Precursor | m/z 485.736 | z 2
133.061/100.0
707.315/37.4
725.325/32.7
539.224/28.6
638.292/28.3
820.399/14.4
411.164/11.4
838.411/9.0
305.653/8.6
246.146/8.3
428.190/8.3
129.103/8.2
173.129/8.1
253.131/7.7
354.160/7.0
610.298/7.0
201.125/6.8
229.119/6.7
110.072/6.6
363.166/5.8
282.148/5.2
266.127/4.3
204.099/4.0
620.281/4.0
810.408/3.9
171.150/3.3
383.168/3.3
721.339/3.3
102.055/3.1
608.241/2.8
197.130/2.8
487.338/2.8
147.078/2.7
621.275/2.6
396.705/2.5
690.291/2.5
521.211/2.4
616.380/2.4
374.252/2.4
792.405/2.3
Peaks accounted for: y1 (133.061); y2 (246.146); b4 (411.164); b5 (539.224); b6 (638.292); b7 (725.325); b7^2 (363.166); b8 (838.411); y2-NH3 (229.119); b5-H2O (521.211); b6-H2O (620.281); b7-H2O (707.315); b7-H2O^2 (354.160); b8-H2O (820.399); a4 (383.168); a6 (610.298); internal SL-CO (173.129); internal SL (201.125); internal HQ (266.127); imm. E (102.055); imm. H (110.072)
Proposed sequence: SGEHQVSLN
Match confidence: almost certain
Other contenders: none in contention
Elemental formula: C39H63N13O16
Bond coverage: 5 of 8
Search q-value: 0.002
From protein: D-alanine--D-alanine ligase (ddl, A0A1M6G5H6)
Location: 14-22
Observed mass: 969.457 Da
Termini: one end was not made by the enzyme

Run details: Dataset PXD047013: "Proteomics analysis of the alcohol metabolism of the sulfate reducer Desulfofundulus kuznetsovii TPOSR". The specimen is from Desulfofundulus sp. TPOSR. Sample conditions: strain: TPOSR (DSM 110707); genome: GCF_011393055.1; material: cells; treatment: methanol (20 mM) as electron donor; time: mid-exponential phase. The digestion used trypsin. Which instrument and fragmentation? Orbitrap Exploris 480 and HCD.